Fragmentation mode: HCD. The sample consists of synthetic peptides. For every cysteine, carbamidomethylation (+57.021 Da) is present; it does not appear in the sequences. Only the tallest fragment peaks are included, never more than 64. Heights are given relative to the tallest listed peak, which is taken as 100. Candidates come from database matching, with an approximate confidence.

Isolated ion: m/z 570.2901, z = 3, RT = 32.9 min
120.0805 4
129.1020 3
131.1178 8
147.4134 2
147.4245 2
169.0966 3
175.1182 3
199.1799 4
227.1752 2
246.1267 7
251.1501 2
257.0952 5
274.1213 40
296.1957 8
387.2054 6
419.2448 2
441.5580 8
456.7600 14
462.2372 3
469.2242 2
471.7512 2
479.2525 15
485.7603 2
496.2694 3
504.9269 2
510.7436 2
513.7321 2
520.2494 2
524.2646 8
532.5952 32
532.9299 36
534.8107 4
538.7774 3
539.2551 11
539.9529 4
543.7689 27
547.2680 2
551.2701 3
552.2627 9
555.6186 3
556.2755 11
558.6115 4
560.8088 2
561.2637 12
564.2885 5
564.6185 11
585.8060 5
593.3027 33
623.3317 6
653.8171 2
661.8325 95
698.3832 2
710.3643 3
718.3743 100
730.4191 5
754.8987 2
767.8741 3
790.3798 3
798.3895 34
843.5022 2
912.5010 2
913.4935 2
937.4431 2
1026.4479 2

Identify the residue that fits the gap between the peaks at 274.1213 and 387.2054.
The residue matching the gap of 113.0841 is leucine or isoleucine (L/I), residue mass 113.0841.

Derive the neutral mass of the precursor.
M = (m/z − 1.00728) × 3 = 1707.848 Da.

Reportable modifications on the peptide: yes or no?
None to report.

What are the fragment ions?
y1 = 175.1182 | y4 = 539.2551 | y7++ = 462.2372 | y8++ = 543.7689 | y9++ = 593.3027 | y10++ = 661.8325 | y10+++ = 441.5580 | y11++ = 718.3743 | y11+++ = 479.2525 | y12++ = 798.3895 | y12+++ = 532.5952 | b2 = 274.1213 | b3 = 387.2054 | b4 = 524.2646 | b5 = 623.3317 | b7++ = 471.7512 | b9++ = 585.8060 | b12++ = 767.8741 | a2 = 246.1267 | a4 = 496.2694 | precursor-H2O+++ = 564.2885 | precursor-NH3+++ = 564.6185 | IH internal = 251.1501 | y12+++ iso1 = 532.9299

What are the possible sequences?
LCIHVYRLDNYSR 99%